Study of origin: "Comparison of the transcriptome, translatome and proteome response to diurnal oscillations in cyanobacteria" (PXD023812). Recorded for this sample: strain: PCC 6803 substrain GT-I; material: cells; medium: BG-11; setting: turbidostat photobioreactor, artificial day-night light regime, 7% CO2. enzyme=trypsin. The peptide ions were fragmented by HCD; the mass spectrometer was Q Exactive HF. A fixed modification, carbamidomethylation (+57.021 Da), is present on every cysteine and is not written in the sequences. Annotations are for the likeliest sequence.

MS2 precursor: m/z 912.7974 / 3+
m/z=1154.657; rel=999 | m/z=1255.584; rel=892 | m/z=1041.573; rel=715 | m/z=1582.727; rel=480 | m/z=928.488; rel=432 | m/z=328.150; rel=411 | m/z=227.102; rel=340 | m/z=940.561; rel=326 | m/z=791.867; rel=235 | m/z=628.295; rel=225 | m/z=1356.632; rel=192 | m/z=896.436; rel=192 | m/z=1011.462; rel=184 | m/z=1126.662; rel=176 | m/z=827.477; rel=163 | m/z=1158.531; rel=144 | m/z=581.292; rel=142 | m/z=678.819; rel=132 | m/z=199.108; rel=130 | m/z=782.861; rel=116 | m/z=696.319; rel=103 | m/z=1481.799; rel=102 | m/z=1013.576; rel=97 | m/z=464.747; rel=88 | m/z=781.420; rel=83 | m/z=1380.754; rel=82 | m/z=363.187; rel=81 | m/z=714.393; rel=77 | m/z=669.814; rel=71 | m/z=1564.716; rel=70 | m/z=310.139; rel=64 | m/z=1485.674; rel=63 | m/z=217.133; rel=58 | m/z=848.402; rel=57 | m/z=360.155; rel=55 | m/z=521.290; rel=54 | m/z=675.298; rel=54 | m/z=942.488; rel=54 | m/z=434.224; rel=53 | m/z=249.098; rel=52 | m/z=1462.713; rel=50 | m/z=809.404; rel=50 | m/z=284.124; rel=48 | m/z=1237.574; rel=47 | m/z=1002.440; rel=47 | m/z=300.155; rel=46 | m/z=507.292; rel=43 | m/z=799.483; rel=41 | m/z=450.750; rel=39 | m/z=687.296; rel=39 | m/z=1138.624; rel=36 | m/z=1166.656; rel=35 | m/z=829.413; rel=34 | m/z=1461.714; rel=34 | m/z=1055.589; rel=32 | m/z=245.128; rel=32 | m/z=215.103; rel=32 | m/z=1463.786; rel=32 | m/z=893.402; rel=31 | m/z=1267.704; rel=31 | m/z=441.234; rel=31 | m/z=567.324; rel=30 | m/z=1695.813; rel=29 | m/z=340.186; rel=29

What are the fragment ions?
363.187: y3 | 434.224: y4 | 581.292: y5 | 696.319: y6 | 809.404: y7 | 896.436: y8 | 1011.462: y9 | 1158.531: y10 | 1255.584: y11 | 628.295: y11++ | 1356.632: y12 | 678.819: y12++ | 1485.674: y13 | 1582.727: y14 | 791.867: y14++ | 1695.813: y15 | 848.402: y15++ | 215.103: b2 | 567.324: b5 | 781.420: b7 | 928.488: b8 | 464.747: b8++ | 1041.573: b9 | 521.290: b9++ | 1154.657: b10 | 1380.754: b12 | 1481.799: b13 | 1237.574: y11-H2O | 669.814: y12-H2O++ | 1564.716: y14-H2O | 782.861: y14-H2O++ | 1463.786: b13-H2O | 1013.576: a9 | 1126.662: a10 | 199.108: TP internal | 217.133: PF-CO internal | 227.102: PE internal | 245.128: PF internal | 310.139: PET-H2O internal | 328.150: PET internal | 340.186: LPE internal | 360.155: PFD internal | 441.234: LPET internal | 675.298: PFDSLD internal | 687.296: PETPFD internal | 714.393: PVRDVF internal

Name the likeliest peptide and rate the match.
VDPVRDVFILPETPFDSLDFASEK
Confidence: very strong

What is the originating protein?
Uncharacterized protein sll0936 (sll0936, P72861), residues 415 to 438.

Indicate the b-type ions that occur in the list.
b2, b5, b7, b8, b9, b10, b12 and b13.

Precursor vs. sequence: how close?
The expected m/z is 912.7971, making the error +0.3 ppm.

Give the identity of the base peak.
The peak at m/z 1154.657 comes from b10, that is, the first 10 residues (VDPVRDVFIL), charge 1+.